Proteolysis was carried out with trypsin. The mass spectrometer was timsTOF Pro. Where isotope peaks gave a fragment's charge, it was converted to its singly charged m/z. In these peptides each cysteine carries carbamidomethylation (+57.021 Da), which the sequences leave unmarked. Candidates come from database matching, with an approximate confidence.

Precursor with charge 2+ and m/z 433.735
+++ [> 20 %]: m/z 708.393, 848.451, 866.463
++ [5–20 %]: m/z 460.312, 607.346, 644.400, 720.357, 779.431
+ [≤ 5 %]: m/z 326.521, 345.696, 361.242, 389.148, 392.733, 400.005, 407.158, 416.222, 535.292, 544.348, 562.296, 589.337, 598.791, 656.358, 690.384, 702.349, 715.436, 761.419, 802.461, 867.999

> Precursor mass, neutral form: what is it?
The value is 865.455 Da, the product of (m/z − 1.00728) and 2.

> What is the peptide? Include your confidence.
SATM(ox)VK(hib)K
Estimated confidence: high, 90%

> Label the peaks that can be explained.
y2 +K(hib)K = 361.24, y3 +V = 460.31, y4 +M(ox) = 607.35, y5 +T = 708.39, y6 +A = 779.43, b4 = 407.16, b6 +VK(hib) = 720.36, y4-H2O = 589.34, y5-H2O = 690.38, y5-H2O++ = 345.70, y6-CH4SO = 715.44, y6-H2O = 761.42, b4-H2O = 389.15, b6-CH4SO = 656.36, b6-H2O = 702.35, parent = 866.46

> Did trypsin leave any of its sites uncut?
Count: 0.

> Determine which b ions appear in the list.
b4 and b6.